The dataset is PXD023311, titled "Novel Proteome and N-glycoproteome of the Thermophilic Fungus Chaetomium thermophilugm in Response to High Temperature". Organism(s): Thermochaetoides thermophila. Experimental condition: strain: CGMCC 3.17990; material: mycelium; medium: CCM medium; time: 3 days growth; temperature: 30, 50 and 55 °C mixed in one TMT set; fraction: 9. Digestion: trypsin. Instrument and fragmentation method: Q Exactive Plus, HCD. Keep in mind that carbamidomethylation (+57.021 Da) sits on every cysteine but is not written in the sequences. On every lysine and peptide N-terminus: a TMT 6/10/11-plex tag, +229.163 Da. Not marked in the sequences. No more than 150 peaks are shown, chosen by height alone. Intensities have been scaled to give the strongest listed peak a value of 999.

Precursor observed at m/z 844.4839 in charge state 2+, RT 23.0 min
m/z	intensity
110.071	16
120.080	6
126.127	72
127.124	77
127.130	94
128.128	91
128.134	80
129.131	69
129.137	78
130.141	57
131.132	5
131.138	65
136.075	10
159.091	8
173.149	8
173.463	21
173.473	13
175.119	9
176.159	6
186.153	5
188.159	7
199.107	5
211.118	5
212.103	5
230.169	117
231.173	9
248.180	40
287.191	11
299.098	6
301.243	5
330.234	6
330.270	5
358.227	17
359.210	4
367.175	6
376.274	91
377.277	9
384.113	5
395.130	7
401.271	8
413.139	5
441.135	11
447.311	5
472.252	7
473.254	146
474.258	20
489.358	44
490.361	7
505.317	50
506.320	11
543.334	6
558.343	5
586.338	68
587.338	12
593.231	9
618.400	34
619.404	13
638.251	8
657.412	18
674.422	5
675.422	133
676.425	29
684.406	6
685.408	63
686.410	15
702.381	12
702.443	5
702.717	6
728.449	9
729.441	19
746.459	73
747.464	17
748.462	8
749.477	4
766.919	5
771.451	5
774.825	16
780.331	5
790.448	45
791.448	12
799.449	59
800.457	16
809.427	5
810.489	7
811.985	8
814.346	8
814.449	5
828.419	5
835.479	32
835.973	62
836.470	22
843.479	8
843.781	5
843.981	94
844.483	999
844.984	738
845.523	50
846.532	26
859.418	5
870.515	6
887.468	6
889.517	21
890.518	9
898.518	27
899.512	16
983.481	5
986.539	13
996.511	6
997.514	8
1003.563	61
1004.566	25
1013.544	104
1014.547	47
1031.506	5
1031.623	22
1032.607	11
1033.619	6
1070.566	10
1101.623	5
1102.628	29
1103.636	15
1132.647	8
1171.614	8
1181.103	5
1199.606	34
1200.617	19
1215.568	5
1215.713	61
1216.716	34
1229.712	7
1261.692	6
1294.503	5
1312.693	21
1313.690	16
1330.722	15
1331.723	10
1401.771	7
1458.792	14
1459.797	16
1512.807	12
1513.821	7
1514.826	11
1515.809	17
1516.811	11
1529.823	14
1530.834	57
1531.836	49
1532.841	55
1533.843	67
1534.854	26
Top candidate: GADLVNVDGELK (99%)
Formula: C68[13C]8H128N16[15N]2O24; Calculated monoisotopic mass: 1686.9558 Da; Matched intensity: 77%; Cleavages seen: 11 of 11; Source protein: Putative paired amphipathic helix protein (CTHT_0054930, G0SBV5); Protein positions: 1343-1354; Order not shown by the fragments: none
Marked peaks: 126.127 -> reporter ion | 127.124 -> reporter ion | 127.130 -> reporter ion | 128.128 -> reporter ion | 128.134 -> reporter ion | 129.131 -> reporter ion | 129.137 -> reporter ion | 130.141 -> reporter ion | 131.132 -> reporter ion | 131.138 -> reporter ion | 230.169 -> cleaved tag | 231.173 -> cleaved tag+i | 287.191 -> b1 | 330.234 -> a2 | 358.227 -> b2 | 376.274 -> y1 | 377.277 -> y1+i | 473.254 -> b3 | 474.258 -> b3+i | 489.358 -> y2 | 490.361 -> y2+i | 558.343 -> a4 | 586.338 -> b4 | 587.338 -> b4+i | 618.400 -> y3 | 619.404 -> y3+i | 657.412 -> y4-18 | 675.422 -> y4 | 676.425 -> y4+i | 685.408 -> b5 | 686.410 -> b5+i | 771.451 -> a6 | 790.448 -> y5 | 791.448 -> y5+i | 799.449 -> b6 | 800.457 -> b6+i | 835.479 -> precursor-18^2 | 835.973 -> precursor-17^2 | 836.470 -> precursor-17^2+i | 844.483 -> precursor^2 | 844.984 -> precursor^2+i | 889.517 -> y6 | 890.518 -> y6+i | 898.518 -> b7 | 986.539 -> y7-17 | 996.511 -> b8-17 | 1003.563 -> y7 | 1004.566 -> y7+i | 1013.544 -> b8 | 1014.547 -> b8+i | 1070.566 -> b9 | 1102.628 -> y8 | 1103.636 -> y8+i | 1171.614 -> a10 | 1199.606 -> b10 | 1200.617 -> b10+i | 1215.713 -> y9 | 1216.716 -> y9+i | 1312.693 -> b11 | 1313.690 -> b11+i | 1401.771 -> y11